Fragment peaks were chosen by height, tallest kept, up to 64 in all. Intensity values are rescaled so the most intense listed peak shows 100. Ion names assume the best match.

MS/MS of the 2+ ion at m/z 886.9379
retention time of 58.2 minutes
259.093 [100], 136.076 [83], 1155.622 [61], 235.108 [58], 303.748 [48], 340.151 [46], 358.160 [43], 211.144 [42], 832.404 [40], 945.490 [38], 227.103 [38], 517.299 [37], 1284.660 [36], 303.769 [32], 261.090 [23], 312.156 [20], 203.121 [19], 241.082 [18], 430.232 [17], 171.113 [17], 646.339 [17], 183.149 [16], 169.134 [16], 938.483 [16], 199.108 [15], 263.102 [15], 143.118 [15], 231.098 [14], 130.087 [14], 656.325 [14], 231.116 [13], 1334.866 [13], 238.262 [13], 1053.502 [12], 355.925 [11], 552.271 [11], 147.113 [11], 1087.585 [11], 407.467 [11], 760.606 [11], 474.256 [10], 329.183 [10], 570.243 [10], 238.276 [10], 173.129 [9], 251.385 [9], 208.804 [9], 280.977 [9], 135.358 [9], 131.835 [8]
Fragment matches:
147.113,y1 +K
517.299,y5
646.339,y6 +E
832.404,y8 +GE
945.490,y9 +L
1155.622,y11 +PL
1284.660,y12 +E
259.093,b2 +EE
358.160,b3 +V
130.087,y1-NH3
329.183,y3-H2O
241.082,b2-H2O
340.151,b3-H2O
231.098,a2
143.118,internal LG-CO
171.113,internal LG
183.149,internal PL-CO
199.108,internal EP-CO
203.121,internal VM-CO
211.144,internal PL
227.103,internal EP
231.116,internal VM
261.090,internal ME
Sequence: EEVMEPLLGEEGLEAK
Assignment confidence: 99%
Molecular formula: C76H125N17O29S
Calculated monoisotopic mass: 1771.8550 Da
Share of listed intensity explained: 58%
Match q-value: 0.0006
Source protein: Nestin (NES, F6YXF3)
Order not shown by the fragments: P6-L7, G9-E10, G12-A15

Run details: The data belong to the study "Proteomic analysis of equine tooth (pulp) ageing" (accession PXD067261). Sample organism: Equus caballus. Label-free proteomics of horse cheek tooth dental pulp to characterise protein changes with ageing and dental disease. Teeth came from mature adult, old healthy and diseased (apical infection) horses, with old healthy teeth as age-matched controls for disease. The sample: material: dental pulp of cheek tooth; extract: guanidine hydrochloride extract. The proteins underwent trypsin digestion. Spectrometer: Q Exactive HF.